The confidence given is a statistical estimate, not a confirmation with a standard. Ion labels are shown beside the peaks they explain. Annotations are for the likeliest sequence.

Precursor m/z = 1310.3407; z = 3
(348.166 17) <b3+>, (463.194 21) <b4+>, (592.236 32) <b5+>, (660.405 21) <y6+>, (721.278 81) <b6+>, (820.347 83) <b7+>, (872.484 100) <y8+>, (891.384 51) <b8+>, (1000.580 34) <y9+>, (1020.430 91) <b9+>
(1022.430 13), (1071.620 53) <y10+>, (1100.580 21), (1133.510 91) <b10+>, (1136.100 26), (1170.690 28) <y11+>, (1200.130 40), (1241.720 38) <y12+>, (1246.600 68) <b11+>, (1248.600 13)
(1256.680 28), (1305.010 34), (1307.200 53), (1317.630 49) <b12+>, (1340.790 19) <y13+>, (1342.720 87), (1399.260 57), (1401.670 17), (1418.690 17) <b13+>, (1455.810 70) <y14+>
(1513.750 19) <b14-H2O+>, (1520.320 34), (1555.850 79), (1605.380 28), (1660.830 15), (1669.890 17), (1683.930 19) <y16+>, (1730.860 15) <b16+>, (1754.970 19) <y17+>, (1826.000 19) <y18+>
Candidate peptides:
1) [-17.0265]-QVHDEEVAELLATLQASSQAAAEVDVAVAKPDLTSALR - 99%
Chemical formula: C169H278N46O61 | Calculated monoisotopic mass: 3928.0066 Da | Precursor error: -1.6 ppm | Bond coverage: 23 of 37 | Observed mass: 3928.000 Da | Order taken from the database: Q1-H3, L14-A16, S17-A20, E23-V24, P31-D32, L33-R38

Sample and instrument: organism=Mus musculus. Sample conditions: material: brain. Enzymatic digestion was performed using trypsin. The mass spectrometer used for acquisition was Q Exactive.